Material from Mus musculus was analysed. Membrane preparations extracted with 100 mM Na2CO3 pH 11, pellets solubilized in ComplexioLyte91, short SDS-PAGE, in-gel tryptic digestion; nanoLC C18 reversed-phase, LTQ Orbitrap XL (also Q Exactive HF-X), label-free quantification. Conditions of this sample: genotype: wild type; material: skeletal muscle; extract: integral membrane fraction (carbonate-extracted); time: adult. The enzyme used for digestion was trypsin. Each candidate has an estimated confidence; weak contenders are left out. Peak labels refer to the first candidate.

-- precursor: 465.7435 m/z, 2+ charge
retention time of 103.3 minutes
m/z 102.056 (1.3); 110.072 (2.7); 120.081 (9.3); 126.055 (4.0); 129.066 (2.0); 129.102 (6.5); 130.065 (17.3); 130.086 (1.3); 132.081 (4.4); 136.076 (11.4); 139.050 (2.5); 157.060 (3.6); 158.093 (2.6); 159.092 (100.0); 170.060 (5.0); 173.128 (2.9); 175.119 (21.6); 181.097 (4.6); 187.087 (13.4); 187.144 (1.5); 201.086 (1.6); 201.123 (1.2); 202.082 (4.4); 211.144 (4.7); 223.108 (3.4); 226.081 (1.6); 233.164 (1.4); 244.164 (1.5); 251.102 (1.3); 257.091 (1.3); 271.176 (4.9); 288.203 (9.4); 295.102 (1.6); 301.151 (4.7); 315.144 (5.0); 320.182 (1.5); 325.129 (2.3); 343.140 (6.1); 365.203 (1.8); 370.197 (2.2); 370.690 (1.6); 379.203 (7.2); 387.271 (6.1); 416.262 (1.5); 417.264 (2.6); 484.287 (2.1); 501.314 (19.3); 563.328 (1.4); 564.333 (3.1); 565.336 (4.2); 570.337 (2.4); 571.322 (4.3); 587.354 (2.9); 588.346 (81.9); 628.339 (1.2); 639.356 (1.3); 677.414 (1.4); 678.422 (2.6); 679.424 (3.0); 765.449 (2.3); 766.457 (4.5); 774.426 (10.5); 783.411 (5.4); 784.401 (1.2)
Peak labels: 175.119: y1 | 288.203: y2 | 387.271: y3 | 501.314: y4 | 588.346: y5 | 774.426: y6 | 157.060: b2 | 343.140: b3 | 158.093: y1-NH3 | 271.176: y2-NH3 | 484.287: y4-NH3 | 570.337: y5-H2O | 571.322: y5-NH3 | 379.203: y6-NH3^2 | 139.050: b2-H2O | 325.129: b3-H2O | 129.066: a2 | 315.144: a3 | 202.082: int(SN) | 301.151: int(SNV) | 159.092: immonium W
Matches:
- [+27.9949]-GAWSNVLR (85%)
- anything else (15%)
Calculated mass: 929.4719 Da | Precursor error: +0.6 ppm | Intensity explained: 67% | Bonds covered: 6 of 7 | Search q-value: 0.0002 | Residues whose order the peaks leave open: G1-A2